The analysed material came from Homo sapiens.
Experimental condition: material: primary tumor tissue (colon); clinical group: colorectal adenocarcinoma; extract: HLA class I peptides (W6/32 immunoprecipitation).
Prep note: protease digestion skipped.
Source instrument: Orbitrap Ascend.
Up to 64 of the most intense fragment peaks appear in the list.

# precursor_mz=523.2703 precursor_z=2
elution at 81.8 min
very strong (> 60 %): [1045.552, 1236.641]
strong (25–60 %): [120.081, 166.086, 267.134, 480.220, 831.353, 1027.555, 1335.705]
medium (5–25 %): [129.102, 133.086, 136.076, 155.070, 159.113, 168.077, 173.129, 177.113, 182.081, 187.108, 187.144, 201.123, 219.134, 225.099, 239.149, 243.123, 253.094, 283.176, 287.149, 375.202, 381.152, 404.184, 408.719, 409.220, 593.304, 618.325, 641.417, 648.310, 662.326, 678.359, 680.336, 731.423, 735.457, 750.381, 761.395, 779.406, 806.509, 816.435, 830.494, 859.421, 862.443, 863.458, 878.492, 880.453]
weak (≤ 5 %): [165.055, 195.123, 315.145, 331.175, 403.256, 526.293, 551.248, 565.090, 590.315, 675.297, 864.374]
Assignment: DHQVISVTF
ID confidence: confident, 99%
Elemental formula: C47H72N12O15
Cleavages seen: 7 of 8
Protein's organism: Homo sapiens
Observed mass: 1044.526 Da
Peaks accounted for:
166.09 → y1
267.13 → y2
253.09 → b2
381.15 → b3
480.22 → b4
593.30 → b5
680.34 → b6
779.41 → b7
880.45 → b8
662.33 → b6-H2O
761.40 → b7-H2O
862.44 → b8-H2O
225.10 → a2
120.08 → Imm-F